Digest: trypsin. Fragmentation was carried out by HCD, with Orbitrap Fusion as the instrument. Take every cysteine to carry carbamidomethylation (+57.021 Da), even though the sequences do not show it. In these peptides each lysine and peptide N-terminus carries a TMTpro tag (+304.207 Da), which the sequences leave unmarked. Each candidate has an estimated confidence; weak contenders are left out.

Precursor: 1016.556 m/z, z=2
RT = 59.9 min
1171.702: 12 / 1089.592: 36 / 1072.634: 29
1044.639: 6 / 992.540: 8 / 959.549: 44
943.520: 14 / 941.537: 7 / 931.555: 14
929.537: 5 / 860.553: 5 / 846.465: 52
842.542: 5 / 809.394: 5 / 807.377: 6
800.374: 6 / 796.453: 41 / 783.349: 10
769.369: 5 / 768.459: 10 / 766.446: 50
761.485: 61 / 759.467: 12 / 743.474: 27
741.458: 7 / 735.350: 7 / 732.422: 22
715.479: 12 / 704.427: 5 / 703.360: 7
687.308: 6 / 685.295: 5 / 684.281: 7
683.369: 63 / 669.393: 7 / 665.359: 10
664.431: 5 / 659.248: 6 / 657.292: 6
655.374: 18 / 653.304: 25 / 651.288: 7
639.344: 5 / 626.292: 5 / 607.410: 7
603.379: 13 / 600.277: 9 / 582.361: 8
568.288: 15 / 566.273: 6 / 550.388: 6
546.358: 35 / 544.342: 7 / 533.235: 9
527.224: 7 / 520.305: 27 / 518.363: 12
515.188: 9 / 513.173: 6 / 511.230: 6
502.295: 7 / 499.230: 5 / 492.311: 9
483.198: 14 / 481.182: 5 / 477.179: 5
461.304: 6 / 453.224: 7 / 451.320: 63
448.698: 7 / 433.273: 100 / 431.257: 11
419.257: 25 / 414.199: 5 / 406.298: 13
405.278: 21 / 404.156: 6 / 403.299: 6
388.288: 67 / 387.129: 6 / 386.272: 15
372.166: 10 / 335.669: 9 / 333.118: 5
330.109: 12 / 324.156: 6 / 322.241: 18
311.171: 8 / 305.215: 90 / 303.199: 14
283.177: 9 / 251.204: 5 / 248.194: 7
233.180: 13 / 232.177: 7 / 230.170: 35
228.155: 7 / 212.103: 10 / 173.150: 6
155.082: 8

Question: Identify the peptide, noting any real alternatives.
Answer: NTYIFPPEPSMK
Assignment confidence: almost certain
Alternative assignments: none

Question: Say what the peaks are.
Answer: 451.320 (y1 +K); 582.361 (y2 +M); 669.393 (y3 +S); 766.446 (y4 +P); 992.540 (y6 +PE); 1089.592 (y7 +P); 419.257 (b1 +N); 520.305 (b2 +T); 683.369 (b3 +Y); 796.453 (b4 +I); 943.520 (b5 +F); 502.295 (b2-18); 665.359 (b3-18); 492.311 (a2); 655.374 (a3); 768.459 (a4); 324.156 (internal-PPE); 305.215 (cleaved tag)

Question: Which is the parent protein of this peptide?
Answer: Methylmalonyl-CoA mutase, mitochondrial (Mmut, D3ZKG1), residues 312 to 323.

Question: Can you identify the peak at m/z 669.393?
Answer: That's y3 at m/z 669.393, in other words the last 3 residues (SMK), charge 1+.

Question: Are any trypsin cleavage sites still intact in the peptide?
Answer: There are none.

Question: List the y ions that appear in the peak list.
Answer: y1, y2, y3, y4, y6 and y7.